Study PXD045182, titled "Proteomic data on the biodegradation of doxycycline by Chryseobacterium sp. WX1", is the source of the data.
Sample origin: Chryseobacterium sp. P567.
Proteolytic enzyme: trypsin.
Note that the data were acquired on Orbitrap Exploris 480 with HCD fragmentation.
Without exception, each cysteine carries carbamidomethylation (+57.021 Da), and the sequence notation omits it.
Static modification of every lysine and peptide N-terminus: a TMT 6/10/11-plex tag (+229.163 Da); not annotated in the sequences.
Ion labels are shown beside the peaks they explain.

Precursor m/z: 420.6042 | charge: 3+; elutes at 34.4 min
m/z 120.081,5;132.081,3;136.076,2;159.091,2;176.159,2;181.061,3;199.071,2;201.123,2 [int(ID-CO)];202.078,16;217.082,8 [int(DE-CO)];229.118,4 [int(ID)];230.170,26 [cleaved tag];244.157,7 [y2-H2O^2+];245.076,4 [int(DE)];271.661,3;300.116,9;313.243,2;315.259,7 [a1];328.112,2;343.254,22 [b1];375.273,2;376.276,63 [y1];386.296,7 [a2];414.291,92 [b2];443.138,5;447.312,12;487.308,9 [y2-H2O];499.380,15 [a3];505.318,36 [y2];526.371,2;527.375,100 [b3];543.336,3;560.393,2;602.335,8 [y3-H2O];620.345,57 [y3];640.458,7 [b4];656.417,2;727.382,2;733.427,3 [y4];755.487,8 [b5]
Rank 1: LALIDEK 90%; or IALLDEK 10%
Mass alone cannot separate the I and L versions.
Mods: only the fixed ones; Molecular formula: C52[13C]8H104N10[15N]2O16; Calculated mass: 1258.7902 Da; Mass error: +0.4 ppm; Cleavages seen: 6 of 6